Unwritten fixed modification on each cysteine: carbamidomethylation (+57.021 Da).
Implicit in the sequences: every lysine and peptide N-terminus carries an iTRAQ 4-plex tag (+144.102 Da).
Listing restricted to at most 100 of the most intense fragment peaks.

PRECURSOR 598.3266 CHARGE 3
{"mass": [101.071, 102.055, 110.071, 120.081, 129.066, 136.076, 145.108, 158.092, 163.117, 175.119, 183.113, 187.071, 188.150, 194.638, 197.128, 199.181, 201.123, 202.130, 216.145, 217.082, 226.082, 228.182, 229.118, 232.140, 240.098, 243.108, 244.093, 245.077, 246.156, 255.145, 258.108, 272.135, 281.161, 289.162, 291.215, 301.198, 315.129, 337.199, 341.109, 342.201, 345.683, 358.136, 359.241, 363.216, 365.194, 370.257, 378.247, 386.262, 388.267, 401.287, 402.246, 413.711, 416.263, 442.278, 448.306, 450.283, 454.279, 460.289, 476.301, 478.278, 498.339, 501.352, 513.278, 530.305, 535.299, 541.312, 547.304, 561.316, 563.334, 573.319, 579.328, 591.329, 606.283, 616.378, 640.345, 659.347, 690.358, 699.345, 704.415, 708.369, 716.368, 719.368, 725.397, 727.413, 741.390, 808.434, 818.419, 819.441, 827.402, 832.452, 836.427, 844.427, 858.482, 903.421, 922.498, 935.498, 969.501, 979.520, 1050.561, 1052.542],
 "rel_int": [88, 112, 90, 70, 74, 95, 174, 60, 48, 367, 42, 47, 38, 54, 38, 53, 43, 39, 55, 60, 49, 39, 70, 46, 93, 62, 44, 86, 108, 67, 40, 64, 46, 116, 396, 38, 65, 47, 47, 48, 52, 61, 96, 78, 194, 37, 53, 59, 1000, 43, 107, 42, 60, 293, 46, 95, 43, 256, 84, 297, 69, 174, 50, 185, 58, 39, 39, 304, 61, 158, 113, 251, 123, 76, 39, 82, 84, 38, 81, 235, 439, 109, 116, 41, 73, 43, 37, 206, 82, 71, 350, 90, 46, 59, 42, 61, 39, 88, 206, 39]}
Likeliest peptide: GYLTEQVNQDLPK [firm, 99%]
Mods: only the fixed ones | Elemental formula: C74[13C]6H129N19[15N]2O25 | Explained intensity: 40% | Bonds covered: 11 of 12 | Measured neutral mass: 1791.958 Da | Residues whose order the peaks leave open: N8-Q9
Fragment ions:
immonium Q	101.071
immonium E	102.055
immonium Y	136.076
tag ion	145.108
y2 2+	194.638
b1	202.130
y1	291.215
a2	337.199
internal-NQD	358.136
b2	365.194
y2-H2O	370.257
y2	388.267
a3	450.283
b3	478.278
y3	501.352
b4-H2O	561.316
b4	579.328
y4	616.378
b5-H2O	690.358
b5	708.369
y5-NH3	727.413
a6	808.434
b6-H2O	818.419
b6	836.427
y6	858.482
b7	935.498

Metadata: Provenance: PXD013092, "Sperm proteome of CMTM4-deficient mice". Organism(s): Mus musculus. Sample details: material: sperm; itraq mix: Cmtm4 knockout and wild type. Cleavage enzyme: trypsin. The mass spectrometer was Q Exactive.